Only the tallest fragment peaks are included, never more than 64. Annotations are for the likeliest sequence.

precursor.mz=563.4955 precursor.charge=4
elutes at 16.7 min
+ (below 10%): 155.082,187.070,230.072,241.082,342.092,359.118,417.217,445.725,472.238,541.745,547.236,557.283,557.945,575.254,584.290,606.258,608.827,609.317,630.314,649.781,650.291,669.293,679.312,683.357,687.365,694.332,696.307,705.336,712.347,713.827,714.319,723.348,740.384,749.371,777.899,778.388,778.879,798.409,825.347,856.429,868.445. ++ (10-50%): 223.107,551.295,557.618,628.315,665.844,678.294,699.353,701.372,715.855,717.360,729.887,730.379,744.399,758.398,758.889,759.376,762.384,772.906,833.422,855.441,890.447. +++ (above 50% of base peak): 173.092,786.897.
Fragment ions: y4+ (472.238), y6+ +GT (630.314), y7+ +E (759.376), y10++ +ADH (541.745), y11++ +E (606.258), y12++ +S (649.781), y14++ +AG (713.827), b6+ (696.307), b7+ +E (825.347), b13++ (678.294), b13-H2O++ (669.293), a2+ (223.107), y12++ 13C (650.291), y14++ 13C (714.319)
Rank 1: SYKMADEAGSEADHEGTHSTK
Match confidence: very likely
Modifications: none | Monoisotopic mass: 2249.9495 Da | Error: +1.5 ppm | Explained intensity: 16% | Backbone bonds with an ion: 9 of 20

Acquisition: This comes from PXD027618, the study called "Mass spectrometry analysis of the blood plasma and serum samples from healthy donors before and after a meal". Origin (species): Homo sapiens. Healthy donors gave serum before a meal and 3, 5, 7 and 9 h after a meal to follow how microbiota-derived (non-human) peptides in the bloodstream change over time after food intake. Serum peptidomes were searched against a combined human and human-microbiota protein database. Recorded for this sample: material: blood serum; clinical group: healthy; extract: endogenous peptides (below 10 kDa ultrafiltrate, C18 desalted). The spectra come from peptides that were not subjected to protease digestion. Acquisition was done on Q Exactive HF.